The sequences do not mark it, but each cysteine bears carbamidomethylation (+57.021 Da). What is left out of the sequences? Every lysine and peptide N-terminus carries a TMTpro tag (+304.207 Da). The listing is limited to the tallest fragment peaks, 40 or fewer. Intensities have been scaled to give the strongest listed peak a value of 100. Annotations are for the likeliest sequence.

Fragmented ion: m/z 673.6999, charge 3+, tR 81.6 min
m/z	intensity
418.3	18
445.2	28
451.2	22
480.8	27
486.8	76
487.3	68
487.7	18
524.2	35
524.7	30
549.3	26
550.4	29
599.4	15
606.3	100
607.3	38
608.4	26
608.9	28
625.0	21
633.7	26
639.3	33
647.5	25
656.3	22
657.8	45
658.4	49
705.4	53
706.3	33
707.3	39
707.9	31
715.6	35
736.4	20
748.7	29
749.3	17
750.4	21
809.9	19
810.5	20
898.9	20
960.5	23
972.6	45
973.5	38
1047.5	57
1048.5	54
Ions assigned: 549.3: y4, 606.3: y5, 705.4: y6, 972.6: y9, 486.8: y9++, 418.3: b1, 960.5: b7, 1047.5: b8, 524.2: b8++, 657.8: b11++, 707.3: b12++, 736.4: b13++, 809.9: b14++, 599.4: b10-H2O++, 607.3: y5 iso1
Plausible peptides:
#1 LGPDSDASPAVVGFNLR (very likely, 90%)
Modifications: only the fixed ones
Elemental formula: C83[13C]7H144N22[15N]2O28
Error: +1.1 ppm
Matched intensity: 45%
Bonds covered: 7 of 16
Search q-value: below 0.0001
From protein: Phospholipid-binding protein (KY5_1697, A0A291Q5F3)
Position in protein: 144-160
Measured neutral mass: 2018.078 Da

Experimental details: The sample was obtained from Streptomyces formicae. The digesting enzyme was trypsin. Acquisition details: instrument Orbitrap Eclipse, fragmentation CID. Low-resolution MS/MS; allow 0.5 m/z on fragment masses.